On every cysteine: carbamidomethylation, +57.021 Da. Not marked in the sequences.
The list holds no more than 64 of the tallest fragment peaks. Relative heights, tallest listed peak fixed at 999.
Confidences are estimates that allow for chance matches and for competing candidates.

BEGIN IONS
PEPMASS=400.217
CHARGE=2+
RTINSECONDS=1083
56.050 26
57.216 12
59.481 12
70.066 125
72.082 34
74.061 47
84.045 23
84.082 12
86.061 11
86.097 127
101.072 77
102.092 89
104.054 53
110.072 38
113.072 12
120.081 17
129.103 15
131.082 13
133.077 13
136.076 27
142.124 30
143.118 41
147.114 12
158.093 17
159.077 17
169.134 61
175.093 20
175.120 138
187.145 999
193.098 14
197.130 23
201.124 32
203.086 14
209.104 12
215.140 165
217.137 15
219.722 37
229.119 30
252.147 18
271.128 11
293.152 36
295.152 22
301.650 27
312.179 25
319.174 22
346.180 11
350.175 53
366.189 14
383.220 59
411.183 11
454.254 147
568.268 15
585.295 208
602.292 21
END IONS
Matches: {"TIMAAHR": "very strong"}
PTMs: none | Monoisotopic mass: 798.4170 Da | Share of listed intensity explained: 69% | Bonds covered: 5 of 6 | Measured neutral mass: 798.419 Da | Order not fixed by the main ion series: T1-I2
Labelled peaks: 175.120 [y1 +R] | 312.179 [y2 +H] | 383.220 [y3 +A] | 454.254 [y4 +A] | 585.295 [y5 +M] | 293.152 [y5++] | 215.140 [b2 +TI] | 346.180 [b3 +M] | 158.093 [y1-NH3] | 295.152 [y2-NH3] | 366.189 [y3-NH3] | 568.268 [y5-NH3] | 197.130 [b2-H2O] | 74.061 [a1] | 187.145 [a2] | 203.086 [internal MA] | 209.104 [internal AH] | 411.183 [internal MAAH] | 86.097 [Imm-L/I] | 104.054 [Imm-M] | 110.072 [Imm-H]

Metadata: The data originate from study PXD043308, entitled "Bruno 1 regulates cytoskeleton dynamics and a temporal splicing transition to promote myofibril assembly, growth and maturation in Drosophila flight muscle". Sampled organism(s): Drosophila melanogaster. The digest was prepared with trypsin. The spectra come from Q Exactive HF, and fragmentation was by HCD.